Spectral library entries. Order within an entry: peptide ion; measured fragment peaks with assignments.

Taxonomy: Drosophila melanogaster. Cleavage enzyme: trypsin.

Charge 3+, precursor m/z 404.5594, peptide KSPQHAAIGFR
110.071	75	imm(H)
115.087	14	?
120.081	35	imm(F)
129.102	73	?
130.086	24	?
131.118	28	?
136.076	58	?
138.055	16	?
147.113	40	?
156.102	16	?
158.093	17	y1-NH3
172.134	17	?
173.129	14	?
175.119	97	y1
185.092	15	?
197.129	30	?
207.114	43	?
225.124	15	?
226.120	18	?
242.151	26	int(AIG)
273.138	17	?
288.204	14	?
293.145	29	?
312.179	100	?
374.660	19	?
379.210	24	y3
386.217	15	y7 2+
387.131	28	?
436.141	29	?
441.243	14	b4
446.274	30	?
486.343	14	?
492.296	24	y4
498.246	19	?
563.333	53	y5
575.318	47	?
634.369	55	y6
728.336	29	?
771.431	33	y7
899.486	16	y8
How sure: 99%